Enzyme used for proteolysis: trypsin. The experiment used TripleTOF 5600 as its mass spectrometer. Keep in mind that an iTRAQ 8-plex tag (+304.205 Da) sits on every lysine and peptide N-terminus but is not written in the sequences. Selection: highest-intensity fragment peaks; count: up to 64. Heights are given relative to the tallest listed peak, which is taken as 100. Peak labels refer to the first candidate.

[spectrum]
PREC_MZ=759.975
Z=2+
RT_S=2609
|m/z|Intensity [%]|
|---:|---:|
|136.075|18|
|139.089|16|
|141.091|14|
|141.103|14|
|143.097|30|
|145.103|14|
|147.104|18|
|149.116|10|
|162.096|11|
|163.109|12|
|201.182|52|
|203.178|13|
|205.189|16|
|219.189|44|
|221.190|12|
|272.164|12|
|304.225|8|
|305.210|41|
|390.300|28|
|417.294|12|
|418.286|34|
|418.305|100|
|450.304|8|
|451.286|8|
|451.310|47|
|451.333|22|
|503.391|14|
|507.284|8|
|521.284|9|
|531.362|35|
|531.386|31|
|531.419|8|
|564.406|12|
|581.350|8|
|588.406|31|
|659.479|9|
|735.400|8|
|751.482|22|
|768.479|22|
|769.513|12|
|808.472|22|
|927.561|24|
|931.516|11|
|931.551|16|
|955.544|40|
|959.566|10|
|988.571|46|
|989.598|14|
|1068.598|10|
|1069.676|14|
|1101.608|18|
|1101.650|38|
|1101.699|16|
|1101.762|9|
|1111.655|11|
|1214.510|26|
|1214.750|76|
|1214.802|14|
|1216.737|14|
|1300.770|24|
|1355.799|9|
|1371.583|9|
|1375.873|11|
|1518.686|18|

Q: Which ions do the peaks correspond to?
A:
mz,ion
451.310,y1 +K
564.406,y2 +I
768.479,y4 +GF
931.551,y5 +Y
988.571,y6 +G
1101.650,y7 +I
418.305,b1 +L
531.386,b2 +I
588.406,b3 +G
751.482,b4 +Y
808.472,b5 +G
955.544,b6 +F
1068.598,b7 +I
390.300,a1
503.391,a2
927.561,a6
136.075,Imm-Y
305.210,cleaved tag

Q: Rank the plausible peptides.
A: LIGYGFIK
Match confidence: 99%
Could also be: none

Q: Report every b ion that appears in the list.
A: b1, b2, b3, b4, b5, b6 and b7.

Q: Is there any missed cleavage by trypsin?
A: Missed sites: 0.

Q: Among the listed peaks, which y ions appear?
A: y1, y2, y4, y5, y6 and y7.